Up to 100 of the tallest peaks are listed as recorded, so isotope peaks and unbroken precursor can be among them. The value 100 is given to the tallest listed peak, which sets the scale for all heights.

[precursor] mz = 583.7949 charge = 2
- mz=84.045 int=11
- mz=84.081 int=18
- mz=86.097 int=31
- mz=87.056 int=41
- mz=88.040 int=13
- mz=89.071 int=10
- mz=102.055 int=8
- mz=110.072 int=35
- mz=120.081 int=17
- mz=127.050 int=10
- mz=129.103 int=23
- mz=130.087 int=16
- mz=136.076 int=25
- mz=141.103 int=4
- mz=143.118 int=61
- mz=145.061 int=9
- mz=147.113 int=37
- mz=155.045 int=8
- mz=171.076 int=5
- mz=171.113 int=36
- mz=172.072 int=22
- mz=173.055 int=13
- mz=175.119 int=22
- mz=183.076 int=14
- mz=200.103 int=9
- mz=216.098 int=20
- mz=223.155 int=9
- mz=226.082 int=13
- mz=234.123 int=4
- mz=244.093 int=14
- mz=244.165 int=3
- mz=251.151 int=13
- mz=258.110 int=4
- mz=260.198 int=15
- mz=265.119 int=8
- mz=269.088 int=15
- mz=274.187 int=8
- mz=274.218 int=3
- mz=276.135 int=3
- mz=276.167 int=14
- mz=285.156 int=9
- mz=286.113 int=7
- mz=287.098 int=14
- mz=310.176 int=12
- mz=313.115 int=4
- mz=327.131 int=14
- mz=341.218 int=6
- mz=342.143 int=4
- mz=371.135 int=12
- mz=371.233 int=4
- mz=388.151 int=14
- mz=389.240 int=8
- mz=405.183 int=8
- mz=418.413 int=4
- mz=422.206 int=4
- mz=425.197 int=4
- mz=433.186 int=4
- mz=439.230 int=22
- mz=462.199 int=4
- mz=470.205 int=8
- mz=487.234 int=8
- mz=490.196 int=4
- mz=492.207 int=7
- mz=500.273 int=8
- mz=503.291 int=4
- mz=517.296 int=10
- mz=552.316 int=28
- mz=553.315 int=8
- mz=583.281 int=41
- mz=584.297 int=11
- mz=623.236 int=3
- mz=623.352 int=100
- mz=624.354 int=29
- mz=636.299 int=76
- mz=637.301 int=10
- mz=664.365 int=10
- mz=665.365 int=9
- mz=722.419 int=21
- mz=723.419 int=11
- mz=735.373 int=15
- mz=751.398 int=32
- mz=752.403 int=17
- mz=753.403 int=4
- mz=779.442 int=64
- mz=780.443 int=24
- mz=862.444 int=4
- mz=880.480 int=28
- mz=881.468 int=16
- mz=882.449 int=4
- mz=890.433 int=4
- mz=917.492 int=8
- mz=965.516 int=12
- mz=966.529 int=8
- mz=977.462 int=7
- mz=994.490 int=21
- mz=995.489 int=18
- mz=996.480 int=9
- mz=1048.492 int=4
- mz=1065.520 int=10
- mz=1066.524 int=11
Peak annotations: imm. L/I (86.097), imm. N (87.056), a1 (88.040), imm. Y (136.076), a2 (145.061), b2-H2O (155.045), b2 (173.055), y1 (175.119), b3-H2O (269.088), y2 (276.167), b3 (287.098), internal GVAL (341.218), y3-NH3 (422.206), y3 (439.230), y4 (552.316), y4+i (553.315), y5 (623.352), y5+i (624.354), y6 (722.419), y6+i (723.419), y7 (779.442), y7+i (780.443)
Candidate sequences: {"DGNTGVALYTR": "very high, 99%"}
Mods: none; Chemical formula: C49H79N15O18; Calculated mass: 1165.5728 Da; Protein match: Heat shock protein 75 kDa, mitochondrial (Trap1, A1Z6L9); Residues: 346-356; Observed mass: 1165.575 Da; Residues the ladder does not order: D1-G2

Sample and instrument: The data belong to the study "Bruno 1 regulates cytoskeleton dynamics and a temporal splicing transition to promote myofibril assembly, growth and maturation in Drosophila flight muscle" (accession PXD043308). The sample was obtained from Drosophila melanogaster. The sample: material: flight muscle. The protein sample was treated with trypsin for digestion. The spectra come from Q Exactive HF, and fragmentation was by HCD.